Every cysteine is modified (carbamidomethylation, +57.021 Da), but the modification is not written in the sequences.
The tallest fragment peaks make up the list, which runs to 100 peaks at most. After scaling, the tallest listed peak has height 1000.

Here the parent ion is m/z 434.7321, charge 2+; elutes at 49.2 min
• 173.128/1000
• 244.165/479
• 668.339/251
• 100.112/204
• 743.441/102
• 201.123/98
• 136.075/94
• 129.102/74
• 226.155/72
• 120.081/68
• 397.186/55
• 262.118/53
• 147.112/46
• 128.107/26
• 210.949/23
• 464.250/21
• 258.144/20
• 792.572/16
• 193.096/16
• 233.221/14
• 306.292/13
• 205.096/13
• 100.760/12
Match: SLGFGYPK [99%]
Molecular formula: C42H61N9O11
Theoretical neutral mass: 867.4491 Da
Error: +0.7 ppm
Explained intensity: 83%
Bonds covered: 5 of 7
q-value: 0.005
Measured neutral mass: 867.450 Da
Labelled peaks: Imm-F = 120.081 | y1-H2O = 129.102 | Imm-Y = 136.075 | y1 = 147.112 | a2 = 173.128 | b2 = 201.123 | internal-GF = 205.096 | y2-H2O = 226.155 | y2 = 244.165 | b3 = 258.144 | internal-GFG = 262.118 | y4 = 464.250 | y6 = 668.339

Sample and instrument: The specimen is from Homo sapiens. Recorded for this sample: material: bone marrow mesenchymal stem cells; medium: adipogenic medium; treatment: TRAF4 co-immunoprecipitation; extract: TRAF4 pull-down, SDS-PAGE gel bands. Peptides were generated by digestion with trypsin. The instrument was Q Exactive.